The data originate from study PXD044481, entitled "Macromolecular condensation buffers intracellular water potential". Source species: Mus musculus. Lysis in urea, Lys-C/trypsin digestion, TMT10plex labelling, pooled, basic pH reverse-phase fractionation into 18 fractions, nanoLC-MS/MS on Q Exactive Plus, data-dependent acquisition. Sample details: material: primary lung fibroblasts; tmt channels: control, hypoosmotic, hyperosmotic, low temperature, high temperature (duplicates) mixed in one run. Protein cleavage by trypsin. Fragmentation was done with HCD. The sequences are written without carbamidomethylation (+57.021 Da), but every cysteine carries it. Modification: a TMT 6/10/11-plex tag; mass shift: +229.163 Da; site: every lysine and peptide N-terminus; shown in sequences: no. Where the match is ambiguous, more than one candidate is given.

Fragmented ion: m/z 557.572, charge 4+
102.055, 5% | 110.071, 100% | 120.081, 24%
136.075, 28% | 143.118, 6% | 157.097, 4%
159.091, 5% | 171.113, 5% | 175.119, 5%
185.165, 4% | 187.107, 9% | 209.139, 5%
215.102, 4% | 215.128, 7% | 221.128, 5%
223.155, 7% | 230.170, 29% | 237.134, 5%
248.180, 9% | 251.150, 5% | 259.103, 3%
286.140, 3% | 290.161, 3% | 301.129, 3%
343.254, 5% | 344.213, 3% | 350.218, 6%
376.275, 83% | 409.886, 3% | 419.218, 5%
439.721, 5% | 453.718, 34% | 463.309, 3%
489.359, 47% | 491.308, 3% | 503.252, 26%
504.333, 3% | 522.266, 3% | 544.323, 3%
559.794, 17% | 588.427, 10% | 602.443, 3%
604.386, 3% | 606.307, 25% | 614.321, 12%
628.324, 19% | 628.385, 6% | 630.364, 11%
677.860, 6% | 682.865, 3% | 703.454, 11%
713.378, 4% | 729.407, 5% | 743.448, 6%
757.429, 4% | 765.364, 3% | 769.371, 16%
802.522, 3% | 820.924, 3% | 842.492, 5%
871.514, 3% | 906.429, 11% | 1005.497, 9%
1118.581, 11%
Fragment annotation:
110.071	imm(H)
120.081	imm(F)
136.075	imm(Y)
143.118	int VA-CO
171.113	int VA
187.107	int VD-CO
209.139	int HV-CO
215.102	int VD
223.155	int LH-CO
230.170	tag ion
237.134	int HV
251.150	int LH
286.140	int AVD
301.129	int YH
344.213	b1
350.218	int HVL
376.275	y1
419.218	b8+++
453.718	b5++
489.359	y2
503.252	b6++
559.794	b7++
588.427	y3
606.307	b3
628.324	b8++
677.860	b9++
703.454	y4
713.378	b10++
769.371	b4
802.522	y5
906.429	b5
1005.497	b6
1118.581	b7
Interpretation: NFDYHVLHVAVDVIK, very strong
Mods: only the fixed ones
Chemical formula: C99[13C]8H165N23[15N]2O26
Calculated mass: 2226.2567 Da
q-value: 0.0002
Precursor neutral mass: 2226.259 Da
Residues whose order the peaks leave open: F2-D3